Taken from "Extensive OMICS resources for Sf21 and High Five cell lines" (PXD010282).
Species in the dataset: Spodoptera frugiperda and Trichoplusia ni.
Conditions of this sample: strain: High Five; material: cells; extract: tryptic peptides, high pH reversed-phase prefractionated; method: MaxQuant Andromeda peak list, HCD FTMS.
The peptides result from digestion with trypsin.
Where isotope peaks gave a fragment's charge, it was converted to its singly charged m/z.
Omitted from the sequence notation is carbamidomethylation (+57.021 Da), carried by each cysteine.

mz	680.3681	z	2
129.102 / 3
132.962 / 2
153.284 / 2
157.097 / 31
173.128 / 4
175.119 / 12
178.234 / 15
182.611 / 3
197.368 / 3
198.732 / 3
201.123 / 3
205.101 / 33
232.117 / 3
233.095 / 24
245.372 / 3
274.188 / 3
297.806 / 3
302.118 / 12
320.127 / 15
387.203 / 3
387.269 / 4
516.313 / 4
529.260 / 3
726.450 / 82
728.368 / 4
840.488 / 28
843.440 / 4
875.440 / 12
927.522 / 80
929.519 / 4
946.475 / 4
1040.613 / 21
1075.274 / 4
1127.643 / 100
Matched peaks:
  173.128 int SL-CO
  175.119 y(1)
  201.123 int SL
  205.101 a(2)
  233.095 b(2)
  274.188 y(2)
  302.118 b(3)-H2O
  320.127 b(3)
  387.269 y(3)
  516.313 y(4)
  726.450 y(6)
  840.488 y(7)
  927.522 y(8)
  1040.613 y(9)
  1127.643 y(10)
Best match: TMSLSNPLEIVR
Confidence: confident, 99%
Modified residues: none | Molecular formula: C58H102N16O19S | Precursor error: -0.8 ppm | Share of listed intensity explained: 80% | Backbone bonds with an ion: 9 of 11 | Taxon: Trichoplusia ni